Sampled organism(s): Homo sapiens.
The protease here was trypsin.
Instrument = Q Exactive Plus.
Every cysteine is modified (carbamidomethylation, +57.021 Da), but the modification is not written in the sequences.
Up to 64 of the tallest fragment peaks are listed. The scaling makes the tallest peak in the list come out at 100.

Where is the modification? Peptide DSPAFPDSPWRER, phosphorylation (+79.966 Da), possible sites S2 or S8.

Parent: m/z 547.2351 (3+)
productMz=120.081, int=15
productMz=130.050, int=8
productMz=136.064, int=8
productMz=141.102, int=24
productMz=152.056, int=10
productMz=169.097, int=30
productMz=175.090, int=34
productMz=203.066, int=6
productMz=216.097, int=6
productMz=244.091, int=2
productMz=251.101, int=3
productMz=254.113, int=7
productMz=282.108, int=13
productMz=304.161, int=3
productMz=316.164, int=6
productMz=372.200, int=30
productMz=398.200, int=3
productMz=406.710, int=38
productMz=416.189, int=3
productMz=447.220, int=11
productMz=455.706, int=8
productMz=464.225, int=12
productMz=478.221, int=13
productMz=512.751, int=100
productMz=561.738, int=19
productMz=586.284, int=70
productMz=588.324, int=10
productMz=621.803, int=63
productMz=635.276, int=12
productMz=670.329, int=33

Ion(s) y6++ at 455.706, y8++ at 561.738 and y9++ at 635.276: match for S8, no match for S2. DSPAFPDS(ph)PWRER, modified at S8.

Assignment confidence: very strong, 99%
Ion assignments: 512.75 y8-H3PO4++, 586.28 y9-H3PO4++, 621.80 y10-H3PO4++, 406.71 y6-H3PO4++, 670.33 y11-H3PO4++, 169.10 internal-PA, 372.20 y5++, 141.10 internal-PA-CO, 561.74 y8++, 120.08 Imm-F, 282.11 b3-H2O+, 635.28 y9++, 464.23 y7-H3PO4++, 455.71 y6++, 203.07 b2+, 316.16 internal-PAF, 304.16 y2+